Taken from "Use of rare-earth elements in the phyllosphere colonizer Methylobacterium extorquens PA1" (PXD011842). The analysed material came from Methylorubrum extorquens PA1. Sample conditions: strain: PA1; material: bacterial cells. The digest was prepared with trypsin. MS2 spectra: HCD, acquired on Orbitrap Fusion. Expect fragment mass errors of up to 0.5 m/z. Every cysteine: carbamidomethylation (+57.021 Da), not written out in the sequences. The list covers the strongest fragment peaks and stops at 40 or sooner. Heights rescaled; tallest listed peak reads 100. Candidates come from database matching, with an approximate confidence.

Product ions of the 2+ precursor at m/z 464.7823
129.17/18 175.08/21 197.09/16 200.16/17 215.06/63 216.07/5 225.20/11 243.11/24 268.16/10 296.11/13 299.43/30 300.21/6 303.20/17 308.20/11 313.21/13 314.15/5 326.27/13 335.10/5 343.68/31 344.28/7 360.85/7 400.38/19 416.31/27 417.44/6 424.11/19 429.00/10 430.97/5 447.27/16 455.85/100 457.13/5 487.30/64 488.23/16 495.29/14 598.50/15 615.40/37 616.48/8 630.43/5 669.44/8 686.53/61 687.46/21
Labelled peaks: [(175.08, "y1"), (303.20, "y2"), (416.31, "y3"), (487.30, "y4"), (615.40, "y5"), (308.20, "y5²⁺"), (686.53, "y6"), (343.68, "y6²⁺"), (400.38, "y7²⁺"), (243.11, "b2"), (314.15, "b3"), (225.20, "b2-H2O"), (296.11, "b3-H2O"), (424.11, "b4-H2O"), (495.29, "b5-H2O"), (215.06, "a2"), (455.85, "parent-H2O²⁺"), (417.44, "y3 M+1"), (488.23, "y4 M+1"), (616.48, "y5 M+1"), (687.46, "y6 M+1")]
Potential peptides:
1) ELAQAIKR	99%
Modifications: none | Molecular formula: C40H73N13O12 | Calculated monoisotopic mass: 927.5502 Da | Error: -0.1 ppm | Explained intensity: 73% | Bonds covered: 7 of 7 | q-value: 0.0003 | Protein: Small ribosomal subunit protein bS18 (rpsR, A9W8G3) | Observed mass: 927.550 Da | Stretches of unproven order: none